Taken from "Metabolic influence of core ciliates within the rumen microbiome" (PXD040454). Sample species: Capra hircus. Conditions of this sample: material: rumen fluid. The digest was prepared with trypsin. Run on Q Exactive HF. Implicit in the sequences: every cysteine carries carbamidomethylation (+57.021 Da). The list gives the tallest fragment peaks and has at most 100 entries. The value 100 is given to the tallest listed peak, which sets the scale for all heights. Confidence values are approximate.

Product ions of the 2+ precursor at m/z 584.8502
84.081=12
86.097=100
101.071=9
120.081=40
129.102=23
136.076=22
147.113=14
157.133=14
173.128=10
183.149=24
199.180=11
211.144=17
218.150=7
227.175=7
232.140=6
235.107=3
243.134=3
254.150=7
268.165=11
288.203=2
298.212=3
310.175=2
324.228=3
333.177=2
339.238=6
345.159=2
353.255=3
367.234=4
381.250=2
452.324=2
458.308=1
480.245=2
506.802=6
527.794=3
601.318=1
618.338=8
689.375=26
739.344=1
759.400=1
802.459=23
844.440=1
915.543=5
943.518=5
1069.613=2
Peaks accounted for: {"y2 +GR": 232.140, "y4 +LL": 458.308, "y5 +C": 618.338, "y6 +A": 689.375, "y7 +L": 802.459, "y8 +L": 915.543, "y9++ +P": 506.802, "y10 +G": 1069.613, "b3 +VGP": 254.150, "b4 +L": 367.234, "y5-NH3": 601.318, "a2": 129.102, "a4": 339.238, "internal PL-CO": 183.149, "internal LL-CO": 199.180, "internal PL": 211.144, "internal LL": 227.175, "internal GPL": 268.165, "internal LLA": 298.212, "internal PLL": 324.228, "internal LAC": 345.159, "internal GPLL": 381.250, "imm(L/I)": 86.097}
Putative peptide: VGPLLACLLGR
Reliability: near certain
Calculated monoisotopic mass: 1167.6798 Da
Matched intensity: 65%
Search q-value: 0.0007
Order not shown by the fragments: G10-R11